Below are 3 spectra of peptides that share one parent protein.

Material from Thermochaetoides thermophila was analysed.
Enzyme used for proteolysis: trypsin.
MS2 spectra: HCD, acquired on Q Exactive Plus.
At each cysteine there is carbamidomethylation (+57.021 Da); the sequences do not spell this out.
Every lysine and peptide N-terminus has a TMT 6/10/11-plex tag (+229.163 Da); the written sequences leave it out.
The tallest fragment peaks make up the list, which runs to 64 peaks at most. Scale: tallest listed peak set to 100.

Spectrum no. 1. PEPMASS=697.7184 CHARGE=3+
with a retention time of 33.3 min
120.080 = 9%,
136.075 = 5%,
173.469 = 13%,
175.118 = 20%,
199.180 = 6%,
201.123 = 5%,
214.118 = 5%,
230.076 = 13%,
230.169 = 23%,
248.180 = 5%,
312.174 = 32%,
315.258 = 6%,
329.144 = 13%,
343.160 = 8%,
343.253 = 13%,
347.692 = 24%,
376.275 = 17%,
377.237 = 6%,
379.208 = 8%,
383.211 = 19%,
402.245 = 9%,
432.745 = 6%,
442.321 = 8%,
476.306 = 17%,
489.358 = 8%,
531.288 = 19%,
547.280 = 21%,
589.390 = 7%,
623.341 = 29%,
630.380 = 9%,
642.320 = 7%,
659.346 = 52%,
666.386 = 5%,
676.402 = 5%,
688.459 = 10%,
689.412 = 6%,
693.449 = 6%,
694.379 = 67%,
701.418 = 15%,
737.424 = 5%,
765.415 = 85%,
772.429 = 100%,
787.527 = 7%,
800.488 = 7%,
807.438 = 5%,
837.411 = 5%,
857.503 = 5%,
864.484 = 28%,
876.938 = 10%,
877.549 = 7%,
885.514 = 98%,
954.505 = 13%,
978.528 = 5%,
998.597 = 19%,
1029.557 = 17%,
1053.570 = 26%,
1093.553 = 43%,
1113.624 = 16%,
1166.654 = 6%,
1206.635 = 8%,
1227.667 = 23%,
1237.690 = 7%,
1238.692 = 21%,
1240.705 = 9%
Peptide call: FVM(+15.99)AAVNDIIIQENLR (prob. 99%)
Fragment ions:
y1	175.118
y3	402.245
y4	531.288
y5	659.346
y6	772.429
y7	885.514
y8	998.597
y9	1113.624
y10	1227.667
b1	377.237
b2	476.306
b3	623.341
b4	694.379
b5	765.415
b6	864.484
b7	978.528
b8	1093.553
b9	1206.635
y5-NH3	642.320
b4-CH4SO	630.380
b5-CH4SO	701.418
b6-CH4SO	800.488
b8-CH4SO	1029.557
a4	666.386
a5	737.424
internal VN	214.118
internal ND	230.076
internal VND	329.144
internal NDI	343.160
immonium F	120.080
whole tag	230.169
Looks chimeric with: IVFVVTEGFR (2+), giving y3 379.208, b2 442.321, b3 589.390, b4 688.459, b5 787.527, y7 807.438, y8 954.505, y9 1053.570

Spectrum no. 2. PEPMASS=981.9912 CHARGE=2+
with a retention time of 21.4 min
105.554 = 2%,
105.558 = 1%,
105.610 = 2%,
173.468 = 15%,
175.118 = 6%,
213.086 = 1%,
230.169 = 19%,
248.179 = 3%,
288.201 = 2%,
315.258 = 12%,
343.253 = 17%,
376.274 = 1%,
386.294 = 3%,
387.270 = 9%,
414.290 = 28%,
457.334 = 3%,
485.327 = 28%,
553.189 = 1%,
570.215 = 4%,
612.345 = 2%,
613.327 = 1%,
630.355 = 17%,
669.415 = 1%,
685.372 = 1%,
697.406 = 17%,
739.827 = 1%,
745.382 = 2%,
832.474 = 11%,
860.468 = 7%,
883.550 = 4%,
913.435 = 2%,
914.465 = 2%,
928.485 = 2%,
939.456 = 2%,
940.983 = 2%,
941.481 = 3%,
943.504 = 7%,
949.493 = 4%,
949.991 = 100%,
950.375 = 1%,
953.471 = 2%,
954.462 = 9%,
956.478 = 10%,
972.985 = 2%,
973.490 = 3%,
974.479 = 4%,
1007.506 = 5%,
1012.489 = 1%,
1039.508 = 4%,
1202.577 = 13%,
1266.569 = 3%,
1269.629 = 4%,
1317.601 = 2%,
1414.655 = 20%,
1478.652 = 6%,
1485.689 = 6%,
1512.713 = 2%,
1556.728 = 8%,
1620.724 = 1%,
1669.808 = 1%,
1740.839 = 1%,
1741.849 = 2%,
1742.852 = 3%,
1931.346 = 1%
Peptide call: IAAPDYM(+15.99)PNDQDVLR (prob. 99%)
Fragment ions:
y1	175.118
y2	288.201
y3	387.270
y5	630.355
y6	745.382
y8	956.478
y10	1266.569
y12	1478.652
y12++	739.827
y14	1620.724
b1	343.253
b2	414.290
b3	485.327
b5	697.406
b6	860.468
b7	1007.506
y5-H2O	612.345
y5-NH3	613.327
y8-NH3	939.456
y9-CH4SO	1039.508
y10-CH4SO	1202.577
y11-CH4SO	1317.601
y12-CH4SO	1414.655
y13-CH4SO	1485.689
y14-CH4SO	1556.728
b7-CH4SO	943.504
b10-CH4SO	1269.629
b12-CH4SO	1512.713
a1	315.258
a2	386.294
a3	457.334
a5	669.415
a6	832.474
prec-CH4SO++	949.991
prec-H2O++	972.985
internal PD	213.086
internal PNDQD	570.215
whole tag	230.169
prec-H2O++ M+1	973.490

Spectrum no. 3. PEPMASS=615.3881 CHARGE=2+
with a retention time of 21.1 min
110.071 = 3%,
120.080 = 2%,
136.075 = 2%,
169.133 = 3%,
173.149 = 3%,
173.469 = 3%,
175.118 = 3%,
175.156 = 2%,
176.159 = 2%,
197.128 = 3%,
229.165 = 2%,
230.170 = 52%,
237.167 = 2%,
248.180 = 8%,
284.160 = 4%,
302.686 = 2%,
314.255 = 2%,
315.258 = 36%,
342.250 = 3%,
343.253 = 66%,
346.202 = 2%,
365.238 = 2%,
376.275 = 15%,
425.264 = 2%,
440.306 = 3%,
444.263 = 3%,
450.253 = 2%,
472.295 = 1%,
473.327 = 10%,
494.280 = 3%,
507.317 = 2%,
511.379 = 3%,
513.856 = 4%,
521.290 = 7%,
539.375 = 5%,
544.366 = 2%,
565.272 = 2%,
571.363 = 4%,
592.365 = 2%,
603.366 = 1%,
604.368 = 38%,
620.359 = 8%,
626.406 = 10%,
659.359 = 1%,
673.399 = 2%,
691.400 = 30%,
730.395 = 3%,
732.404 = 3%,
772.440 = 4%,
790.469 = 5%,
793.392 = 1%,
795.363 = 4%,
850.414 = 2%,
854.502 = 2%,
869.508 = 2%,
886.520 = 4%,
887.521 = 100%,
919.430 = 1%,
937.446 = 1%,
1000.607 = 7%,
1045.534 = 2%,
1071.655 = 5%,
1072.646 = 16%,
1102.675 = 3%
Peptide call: LPVSPMK (prob. 99%)
Fragment ions:
y1	376.275
y2	507.317
y3	604.368
y4	691.400
y4++	346.202
y5	790.469
y6	887.521
y6++	444.263
b1	343.253
b2	440.306
b3	539.375
b4	626.406
b6	854.502
y6-H2O	869.508
a1	315.258
a3	511.379
internal PV-CO	169.133
internal PV	197.128
internal PVS	284.160
whole tag	230.170

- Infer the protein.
  Uncharacterized protein (CTHT_0022920, G0S4I2, Chaetomium thermophilum).

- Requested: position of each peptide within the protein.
  IAAPDYMPNDQDVLR (162-176), LPVSPMK (278-284), FVMAAVNDIIIQENLR (333-348).

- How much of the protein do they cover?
  38 of 353 residues, which is 11%.